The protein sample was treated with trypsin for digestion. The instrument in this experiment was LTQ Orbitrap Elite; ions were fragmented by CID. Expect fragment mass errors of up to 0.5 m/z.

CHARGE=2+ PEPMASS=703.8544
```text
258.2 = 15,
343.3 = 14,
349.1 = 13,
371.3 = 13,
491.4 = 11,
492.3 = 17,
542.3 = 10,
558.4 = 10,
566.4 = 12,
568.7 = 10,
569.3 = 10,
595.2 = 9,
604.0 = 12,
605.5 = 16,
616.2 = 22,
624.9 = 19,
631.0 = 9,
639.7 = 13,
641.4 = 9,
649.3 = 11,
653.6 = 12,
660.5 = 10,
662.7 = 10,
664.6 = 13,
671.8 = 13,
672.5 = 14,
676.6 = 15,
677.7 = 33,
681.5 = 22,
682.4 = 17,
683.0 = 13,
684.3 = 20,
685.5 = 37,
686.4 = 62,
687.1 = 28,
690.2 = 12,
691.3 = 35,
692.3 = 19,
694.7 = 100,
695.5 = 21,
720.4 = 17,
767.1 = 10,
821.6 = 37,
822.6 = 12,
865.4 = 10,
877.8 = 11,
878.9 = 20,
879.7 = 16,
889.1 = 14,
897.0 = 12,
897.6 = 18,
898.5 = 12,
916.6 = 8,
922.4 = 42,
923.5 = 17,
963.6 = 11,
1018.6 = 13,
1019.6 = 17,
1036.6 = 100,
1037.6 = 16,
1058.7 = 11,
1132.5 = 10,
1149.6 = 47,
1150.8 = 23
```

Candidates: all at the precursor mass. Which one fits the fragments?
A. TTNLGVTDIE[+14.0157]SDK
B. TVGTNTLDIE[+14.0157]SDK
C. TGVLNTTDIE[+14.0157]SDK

C fits best.

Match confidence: probable, 90%
Assignments: 694.7 p-H2O²⁺ | 1036.6 y9 | 1149.6 y10 | 922.4 y8 | 821.6 y7 | 1150.8 y10 isotope | 624.9 y11²⁺ | 923.5 y8 isotope | 720.4 y6 | 492.3 y4 | 1037.6 y9 isotope | 605.5 y5 | 258.2 b3 | 343.3 a4 | 371.3 b4 | 349.1 y3 | 822.6 y7 isotope | 558.4 a6 | 569.3 b6-NH3 | 1132.5 y10-NH3